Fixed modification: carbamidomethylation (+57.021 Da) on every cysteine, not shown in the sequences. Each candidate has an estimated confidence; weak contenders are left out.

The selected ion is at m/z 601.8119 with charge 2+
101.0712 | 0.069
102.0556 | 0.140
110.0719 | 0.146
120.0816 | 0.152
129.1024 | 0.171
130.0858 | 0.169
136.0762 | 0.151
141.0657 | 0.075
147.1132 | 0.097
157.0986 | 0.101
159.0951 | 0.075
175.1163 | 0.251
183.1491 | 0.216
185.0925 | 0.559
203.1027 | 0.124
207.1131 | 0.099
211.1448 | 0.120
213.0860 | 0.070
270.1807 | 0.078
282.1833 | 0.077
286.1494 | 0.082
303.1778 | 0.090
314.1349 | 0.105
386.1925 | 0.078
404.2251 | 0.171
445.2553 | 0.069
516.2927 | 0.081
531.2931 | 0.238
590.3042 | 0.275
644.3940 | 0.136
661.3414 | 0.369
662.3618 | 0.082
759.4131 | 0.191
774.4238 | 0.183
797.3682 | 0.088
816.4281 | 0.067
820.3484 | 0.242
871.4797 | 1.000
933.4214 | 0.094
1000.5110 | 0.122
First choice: TTEPLAWTGAR
Certainty: 99%
Close rivals: nothing close
Mods: none | Formula: C53H83N15O17 | Calculated monoisotopic mass: 1201.6091 Da | Intensity explained: 56% | Cleavages seen: 8 of 10 | Precursor neutral mass: 1201.609 Da | Stretches of unproven order: G9-A10
Peak assignments: imm. E = 102.0556, y1 = 175.1163, int(PL-28) = 183.1491, b2-18 = 185.0925, b2 = 203.1027, int(PL) = 211.1448, int(PLA) = 282.1833, y3-17 = 286.1494, y3 = 303.1778, b3-18 = 314.1349, y4 = 404.2251, y5 = 590.3042, y6 = 661.3414, y7 = 774.4238, y8 = 871.4797

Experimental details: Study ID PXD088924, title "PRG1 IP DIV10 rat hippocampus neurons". Biological source: Rattus norvegicus. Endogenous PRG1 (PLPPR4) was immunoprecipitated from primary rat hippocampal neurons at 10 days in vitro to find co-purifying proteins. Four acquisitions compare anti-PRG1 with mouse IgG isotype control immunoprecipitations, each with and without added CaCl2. Recorded for this sample: material: primary hippocampal neurons, immunoprecipitate; time: 10 days in vitro. Enzymatic digestion was performed using trypsin. Measured on Q Exactive HF-X. Fragments with a clear isotope pattern were recalculated as singly charged ions.